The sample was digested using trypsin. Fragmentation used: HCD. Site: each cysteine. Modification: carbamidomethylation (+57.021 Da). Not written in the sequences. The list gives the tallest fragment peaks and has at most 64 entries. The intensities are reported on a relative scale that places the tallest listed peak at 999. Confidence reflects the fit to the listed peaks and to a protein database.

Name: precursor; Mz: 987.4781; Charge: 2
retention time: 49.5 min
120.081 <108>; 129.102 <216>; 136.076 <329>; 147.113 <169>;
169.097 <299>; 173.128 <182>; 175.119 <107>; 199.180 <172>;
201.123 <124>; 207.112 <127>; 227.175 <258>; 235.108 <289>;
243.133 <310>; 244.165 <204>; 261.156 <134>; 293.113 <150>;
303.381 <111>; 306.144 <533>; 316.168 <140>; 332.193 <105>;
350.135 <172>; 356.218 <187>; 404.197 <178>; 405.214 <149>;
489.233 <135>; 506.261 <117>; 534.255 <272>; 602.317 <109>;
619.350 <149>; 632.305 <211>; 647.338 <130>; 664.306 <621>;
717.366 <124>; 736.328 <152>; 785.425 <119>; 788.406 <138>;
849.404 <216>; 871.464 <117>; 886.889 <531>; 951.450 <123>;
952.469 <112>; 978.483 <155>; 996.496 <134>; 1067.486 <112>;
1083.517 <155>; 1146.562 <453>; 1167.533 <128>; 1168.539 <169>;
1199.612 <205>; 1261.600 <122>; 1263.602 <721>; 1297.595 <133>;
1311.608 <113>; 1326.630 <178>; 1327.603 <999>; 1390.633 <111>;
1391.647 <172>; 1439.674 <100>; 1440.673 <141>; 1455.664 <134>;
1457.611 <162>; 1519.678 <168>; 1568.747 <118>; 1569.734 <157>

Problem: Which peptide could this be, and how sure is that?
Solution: LLYEGAPM(ox)SFIM(ox)EQAGGK
Posterior probability: 0.90
Runners-up: none found

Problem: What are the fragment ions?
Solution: 120.08 -> F immonium, 129.10 -> y1-H2O, 136.08 -> Y immonium, 147.11 -> y1, 199.18 -> a2, 227.18 -> b2, 261.16 -> y3, 332.19 -> y4, 350.14 -> int(YEG), 619.35 -> a6, 632.31 -> y12-CH4SO++, 647.34 -> b6, 664.31 -> y12++, 736.33 -> y7, 1083.52 -> y10, 1263.60 -> y12-CH4SO, 1327.60 -> y12, 1455.66 -> y14

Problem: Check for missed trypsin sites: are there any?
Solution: Missed sites: 0.

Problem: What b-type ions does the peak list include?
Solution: b2 and b6.

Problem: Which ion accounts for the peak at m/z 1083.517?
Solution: mz=1083.517; ion=y10; description=the last 10 residues (SFIMEQAGGK), charge 1+

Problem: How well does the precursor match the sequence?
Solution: The m/z calculates to 987.4710, so the error is +7.2 ppm.